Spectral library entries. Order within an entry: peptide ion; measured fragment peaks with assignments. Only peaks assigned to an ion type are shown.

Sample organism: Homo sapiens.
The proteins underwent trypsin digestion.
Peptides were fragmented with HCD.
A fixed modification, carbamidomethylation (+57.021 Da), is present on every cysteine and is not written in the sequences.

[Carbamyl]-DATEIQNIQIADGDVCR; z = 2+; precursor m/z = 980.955
1501.742=19.0%[y13] 1388.660=43.0%[y12] 1371.631=20.0%[y12-NH3] 1260.600=49.5%[y11] 1146.557=33.2%[y10]
1033.472=71.1%[y9] 1016.444=21.6%[y9-NH3] 1015.463=16.9%[y9-H2O] 928.443=9.3%[b8] 905.413=47.9%[y8]
815.354=8.0%[b7] 792.330=64.1%[y7] 721.293=29.8%[y6] 606.266=80.8%[y5] 573.251=17.7%[b5]
555.242=6.6%[b5-H2O] 460.167=49.5%[b4] 442.156=100.0%[b4-H2O] 434.218=50.3%[y3] 356.193=22.5%[int(IQN)]
335.149=16.4%[y2] 331.125=26.0%[b3] 318.123=9.6%[y2-NH3] 313.114=91.2%[b3-H2O] 303.129=7.9%[a3]
243.108=8.4%[int(QN)] 242.150=8.7%[int(IQ)] 231.097=7.3%[int(TE)] 230.077=13.1%[b2] 213.087=11.7%[int(TE-H2O)]
187.071=12.1%[int(AD)] 175.119=18.8%[y1]
Confidence: 0.99

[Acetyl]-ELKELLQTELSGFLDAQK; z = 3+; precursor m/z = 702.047
1208.609=22.4%[y11] 1126.591=13.9%[b9] 1108.581=8.2%[b9-H2O] 1107.563=15.4%[y10] 979.541=9.4%[b8-H2O]
978.521=44.5%[y9] 896.507=10.1%[b7] 878.485=7.4%[b7-H2O] 865.435=100.0%[y8] 778.406=56.1%[y7]
768.456=8.7%[b6] 721.390=11.4%[y6] 655.360=12.1%[b5] 574.316=18.8%[y5] 554.800=13.1%[b9-H2O^2+]
542.283=8.5%[b4] 490.275=17.0%[b8-H2O^2+] 461.231=18.0%[y4] 448.764=6.1%[b7^2+] 346.210=16.3%[y3]
258.142=5.5%[y2-NH3] 231.095=11.8%[int(TE)] 213.087=5.8%[int(TE-H2O)] 147.112=12.4%[y1] 130.086=6.5%[y1-NH3]
129.102=13.5%[y1-H2O] 120.080=23.4%[imm. F] 102.054=15.7%[imm. E] 101.071=11.0%[imm. Q]
Confidence: 0.99

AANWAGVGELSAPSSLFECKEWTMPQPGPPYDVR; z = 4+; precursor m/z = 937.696
1311.100=7.4%[y22^2+] 1127.548=10.9%[b12] 1125.565=25.9%[y10] 1056.512=2.3%[b11] 1038.497=2.9%[b20^2+]
1028.511=5.4%[y9] 900.456=100.0%[y8] 856.393=6.4%[b9] 803.403=10.6%[y7] 746.381=15.5%[y6]
670.328=6.9%[b7] 653.303=15.4%[b7-NH3] 649.329=6.0%[y5] 628.807=2.9%[y11^2+] 627.276=5.9%[int(PGPPYD)]
563.288=21.6%[y10^2+] 554.775=5.1%[y10-NH3^2+] 514.242=5.9%[b5] 497.212=2.7%[b5-NH3] 450.732=28.3%[y8^2+]
443.202=7.7%[b4] 415.208=2.5%[a4] 373.695=17.1%[y6^2+] 300.154=4.7%[int(GEL)] 286.139=2.3%[int(VGE)]
274.187=31.7%[y2] 257.123=11.5%[b3] 243.133=2.9%[int(EL)] 226.118=66.0%[int(PQ)] 215.139=4.5%[int(EL-CO)]
201.123=7.2%[int(LS)] 198.123=9.5%[int(PQ-CO)] 185.091=2.7%[int(PS)] 175.118=8.8%[y1] 159.091=14.1%[imm. W]
155.081=5.7%[int(PG)] 136.076=14.0%[imm. Y] 120.081=21.7%[imm. F] 115.087=15.6%[a2] 104.053=12.0%[imm. M]
102.055=2.4%[imm. E] 101.071=3.0%[imm. Q]
Confidence: 0.99

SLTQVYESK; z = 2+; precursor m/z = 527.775
854.425=27.9%[y7] 836.415=4.5%[y7-H2O] 753.378=10.7%[y6] 736.350=13.5%[y6-NH3] 625.319=32.5%[y5]
508.240=3.6%[y4-H2O] 492.245=3.6%[int(TQVY)] 412.219=3.6%[b4-H2O] 392.181=3.4%[int(VYE)] 363.187=12.8%[y3]
345.177=16.0%[y3-H2O] 329.182=15.6%[int(TQV)] 302.171=3.8%[b3] 293.113=5.8%[int(YE)] 284.161=3.4%[b3-H2O]
265.118=3.8%[int(YE-CO)] 263.139=4.0%[int(VY)] 235.144=3.8%[int(VY-CO)] 234.145=37.7%[y2] 230.113=30.7%[int(TQ)]
228.134=7.3%[int(QV)] 216.134=6.1%[y2-H2O] 212.103=4.7%[int(TQ-H2O)] 201.123=23.1%[b2] 200.139=6.0%[int(QV-CO)]
183.113=6.4%[b2-H2O] 173.129=100.0%[a2] 147.113=13.9%[y1] 136.076=9.5%[imm. Y] 130.086=6.3%[y1-NH3]
129.102=21.6%[y1-H2O]
Confidence: 0.99

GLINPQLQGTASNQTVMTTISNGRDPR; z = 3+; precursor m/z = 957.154
1293.640=4.6%[y24^2+] 1236.620=17.6%[y23^2+] 1228.089=1.8%[y23-NH3^2+] 1188.075=2.4%[y22^2+] 1124.558=14.1%[y21^2+ M+1]
1124.059=8.9%[y21^2+] 1067.515=12.7%[y20^2+] 1059.009=3.3%[y20-NH3^2+] 1003.486=14.6%[y19^2+] 974.979=2.4%[y18^2+]
924.954=3.9%[y17^2+ M+1] 924.455=3.1%[y17^2+] 889.430=2.7%[y16^2+ M+1] 888.928=1.6%[y16^2+] 864.501=2.2%[b8]
863.094=3.4%[y24^3+ M+1] 862.754=2.0%[y24^3+] 845.414=2.7%[y15^2+] 736.428=3.6%[b7] 719.415=1.7%[b7-NH3]
606.324=3.7%[b6-NH3] 467.259=2.5%[int(PQLQ)] 453.243=1.9%[int(INPQ)] 398.239=4.3%[b4] 340.160=3.6%[int(NPQ)]
339.201=3.8%[int(PQL)] 284.196=6.5%[b3] 272.171=100.0%[y2] 228.133=8.7%[int(IN)] 226.118=9.1%[int(PQ)]
200.138=2.1%[int(IN-CO)] 175.118=5.2%[y1] 171.112=5.1%[b2] 143.117=4.5%[a2] 101.071=2.5%[imm. Q]
Confidence: 0.99